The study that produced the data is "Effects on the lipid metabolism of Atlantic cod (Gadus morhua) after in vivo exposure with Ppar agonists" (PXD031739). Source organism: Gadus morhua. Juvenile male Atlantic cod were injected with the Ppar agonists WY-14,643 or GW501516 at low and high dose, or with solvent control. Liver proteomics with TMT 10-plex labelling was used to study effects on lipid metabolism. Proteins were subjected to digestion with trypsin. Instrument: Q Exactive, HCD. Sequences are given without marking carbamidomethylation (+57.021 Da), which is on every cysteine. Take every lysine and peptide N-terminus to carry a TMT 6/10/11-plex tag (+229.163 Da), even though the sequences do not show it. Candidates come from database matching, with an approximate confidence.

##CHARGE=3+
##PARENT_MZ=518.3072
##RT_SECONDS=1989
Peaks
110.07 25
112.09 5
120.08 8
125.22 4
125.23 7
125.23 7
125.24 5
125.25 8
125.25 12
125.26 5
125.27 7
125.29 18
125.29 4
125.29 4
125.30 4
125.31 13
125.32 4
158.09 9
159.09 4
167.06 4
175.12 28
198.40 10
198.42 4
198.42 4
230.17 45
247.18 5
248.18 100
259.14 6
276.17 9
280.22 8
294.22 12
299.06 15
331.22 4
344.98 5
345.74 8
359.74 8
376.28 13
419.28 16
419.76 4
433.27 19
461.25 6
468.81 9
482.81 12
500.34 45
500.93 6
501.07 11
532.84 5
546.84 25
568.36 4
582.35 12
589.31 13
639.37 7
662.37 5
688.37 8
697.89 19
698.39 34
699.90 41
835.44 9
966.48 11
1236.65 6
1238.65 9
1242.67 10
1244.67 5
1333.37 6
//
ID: KMFVQANTR - 0.99
Calculated monoisotopic mass: 1551.8961 Da
Error: +2.4 ppm
Intensity explained: 32%
Stretches of unproven order: none
Peak assignments: [(112.09, "immonium R-NH3"), (120.08, "immonium F"), (158.09, "y1-NH3"), (175.12, "y1"), (230.17, "tag ion"), (259.14, "y2-NH3"), (276.17, "y2"), (294.22, "b1²⁺"), (359.74, "b2²⁺"), (433.27, "b3²⁺"), (461.25, "y4"), (482.81, "b4²⁺"), (546.84, "b5²⁺"), (582.35, "b6²⁺"), (589.31, "y5"), (639.37, "b7²⁺"), (688.37, "y6"), (835.44, "y7"), (966.48, "y8")]